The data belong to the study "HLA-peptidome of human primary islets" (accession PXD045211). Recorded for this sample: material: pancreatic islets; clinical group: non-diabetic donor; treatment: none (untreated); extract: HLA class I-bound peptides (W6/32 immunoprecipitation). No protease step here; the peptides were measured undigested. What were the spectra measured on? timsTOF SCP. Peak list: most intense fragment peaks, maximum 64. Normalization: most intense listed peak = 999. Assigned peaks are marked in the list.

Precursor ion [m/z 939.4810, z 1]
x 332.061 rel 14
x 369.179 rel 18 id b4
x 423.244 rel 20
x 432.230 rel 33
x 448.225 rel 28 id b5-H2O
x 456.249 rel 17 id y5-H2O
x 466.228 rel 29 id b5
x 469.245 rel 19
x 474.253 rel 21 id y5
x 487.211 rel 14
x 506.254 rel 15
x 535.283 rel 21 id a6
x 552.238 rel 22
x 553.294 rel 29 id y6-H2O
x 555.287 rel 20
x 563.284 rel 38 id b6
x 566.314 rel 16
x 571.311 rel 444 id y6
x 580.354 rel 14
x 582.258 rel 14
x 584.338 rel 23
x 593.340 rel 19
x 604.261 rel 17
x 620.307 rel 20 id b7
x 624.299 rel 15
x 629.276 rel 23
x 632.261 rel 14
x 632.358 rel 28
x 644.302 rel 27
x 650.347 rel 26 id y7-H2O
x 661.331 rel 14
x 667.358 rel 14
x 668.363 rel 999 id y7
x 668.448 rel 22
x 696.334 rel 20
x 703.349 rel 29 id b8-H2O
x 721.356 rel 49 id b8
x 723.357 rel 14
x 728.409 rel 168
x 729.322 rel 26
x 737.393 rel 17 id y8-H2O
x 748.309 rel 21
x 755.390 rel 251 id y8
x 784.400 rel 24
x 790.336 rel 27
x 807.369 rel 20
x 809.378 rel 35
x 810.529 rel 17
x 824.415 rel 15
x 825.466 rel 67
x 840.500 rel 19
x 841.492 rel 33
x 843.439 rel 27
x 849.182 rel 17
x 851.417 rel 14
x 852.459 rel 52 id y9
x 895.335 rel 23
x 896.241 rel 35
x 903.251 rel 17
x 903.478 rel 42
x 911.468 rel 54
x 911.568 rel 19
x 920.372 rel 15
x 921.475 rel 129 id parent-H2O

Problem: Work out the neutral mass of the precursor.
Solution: Take the m/z, subtract 1.00728, multiply what remains by 1, and you get 938.474 Da.

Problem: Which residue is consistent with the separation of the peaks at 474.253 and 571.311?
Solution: Measured gap 97.058 versus residue mass 97.053: a match to proline (P).

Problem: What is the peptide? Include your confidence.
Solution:
* SPSPPPGTSL, probability 99%

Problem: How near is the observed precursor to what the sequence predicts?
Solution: Error +3.0 ppm vs. calculated m/z 939.4782.

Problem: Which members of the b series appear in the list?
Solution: b4, b5, b6, b7 and b8.

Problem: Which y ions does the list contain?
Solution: y5, y6, y7, y8 and y9.

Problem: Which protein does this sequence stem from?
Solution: Rab11 family-interacting protein 1 (RAB11FIP1, Q6WKZ4), residues 1082 to 1091.